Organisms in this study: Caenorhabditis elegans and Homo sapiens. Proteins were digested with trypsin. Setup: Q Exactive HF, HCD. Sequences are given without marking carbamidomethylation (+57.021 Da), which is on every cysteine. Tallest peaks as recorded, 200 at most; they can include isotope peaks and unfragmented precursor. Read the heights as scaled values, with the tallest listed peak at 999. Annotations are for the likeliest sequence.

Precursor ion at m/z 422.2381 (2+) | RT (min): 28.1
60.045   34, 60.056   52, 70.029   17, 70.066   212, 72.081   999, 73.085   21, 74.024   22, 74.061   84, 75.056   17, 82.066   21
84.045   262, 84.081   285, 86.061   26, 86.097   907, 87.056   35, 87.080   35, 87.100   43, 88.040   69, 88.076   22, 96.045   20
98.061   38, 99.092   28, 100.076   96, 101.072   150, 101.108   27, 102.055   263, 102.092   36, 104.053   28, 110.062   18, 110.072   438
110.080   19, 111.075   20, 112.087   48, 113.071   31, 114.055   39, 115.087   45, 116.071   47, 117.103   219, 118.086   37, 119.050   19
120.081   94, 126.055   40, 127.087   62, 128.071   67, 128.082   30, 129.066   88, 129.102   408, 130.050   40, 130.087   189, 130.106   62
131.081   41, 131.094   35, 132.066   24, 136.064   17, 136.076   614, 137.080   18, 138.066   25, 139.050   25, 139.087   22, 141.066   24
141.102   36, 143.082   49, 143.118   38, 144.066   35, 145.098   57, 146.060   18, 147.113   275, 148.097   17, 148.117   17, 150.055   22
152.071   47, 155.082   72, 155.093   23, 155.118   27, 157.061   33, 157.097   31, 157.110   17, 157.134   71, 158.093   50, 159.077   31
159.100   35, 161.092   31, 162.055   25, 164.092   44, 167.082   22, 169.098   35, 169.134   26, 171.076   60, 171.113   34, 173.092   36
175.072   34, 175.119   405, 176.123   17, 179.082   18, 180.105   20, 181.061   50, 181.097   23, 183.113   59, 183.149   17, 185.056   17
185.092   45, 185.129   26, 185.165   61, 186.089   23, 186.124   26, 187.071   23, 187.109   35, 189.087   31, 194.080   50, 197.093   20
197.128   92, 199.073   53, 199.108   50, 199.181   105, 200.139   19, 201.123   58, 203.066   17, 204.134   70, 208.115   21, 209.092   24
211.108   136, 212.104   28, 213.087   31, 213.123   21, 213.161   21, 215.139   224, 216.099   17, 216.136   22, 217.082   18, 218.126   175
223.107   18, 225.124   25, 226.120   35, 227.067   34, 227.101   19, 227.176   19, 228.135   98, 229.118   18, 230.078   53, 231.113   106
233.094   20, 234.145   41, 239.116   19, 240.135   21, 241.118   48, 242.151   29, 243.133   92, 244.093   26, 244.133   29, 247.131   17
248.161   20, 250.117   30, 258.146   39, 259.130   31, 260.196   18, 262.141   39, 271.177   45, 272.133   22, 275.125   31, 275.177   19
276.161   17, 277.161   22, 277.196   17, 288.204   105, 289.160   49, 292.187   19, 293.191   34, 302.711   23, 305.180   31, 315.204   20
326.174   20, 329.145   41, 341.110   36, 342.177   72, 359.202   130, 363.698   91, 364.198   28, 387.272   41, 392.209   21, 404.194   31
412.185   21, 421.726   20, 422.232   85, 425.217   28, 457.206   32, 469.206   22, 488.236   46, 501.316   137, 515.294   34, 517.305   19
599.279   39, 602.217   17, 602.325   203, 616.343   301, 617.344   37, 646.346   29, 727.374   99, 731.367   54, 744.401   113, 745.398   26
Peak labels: y1 +R 175.119; y2 +I 288.204; y3 +V 387.272; y4 +N 501.316; y5 +D 616.343; y6 +Q 744.401; b2 +VQ 228.135; b4 +DN 457.206; y1-H2O 157.110; y1-NH3 158.093; y2-NH3 271.177; y6-NH3 727.374; y6-H2O^2 363.698; b2-NH3 211.108; a2 200.139; int. DNV 329.145; Imm-V 72.081; Imm-Q-NH3 84.045; Imm-L/I 86.097; Imm-N 87.056; Imm-D 88.040; Imm-Q 101.072; Imm-R-NH3 112.087; Imm-V isotope 73.085; Imm-L/I isotope 87.100; y1 isotope 176.123; y6-H2O^2 isotope 364.198; y5 isotope 617.344; y6 isotope 745.398
Matches: {"VQDNVIR": 0.99}
Formula: C35H62N12O12
Monoisotopic mass: 842.4610 Da
Precursor mass error: +0.7 ppm
Share of listed intensity explained: 32%
Cleavages seen: 6 of 6
Protein match: Peroxisomal Membrane Protein related (pmp-2, Q18598)
Position in protein: 437-443
Protein's organism: Caenorhabditis elegans
Observed mass: 842.462 Da
Order not shown by the fragments: none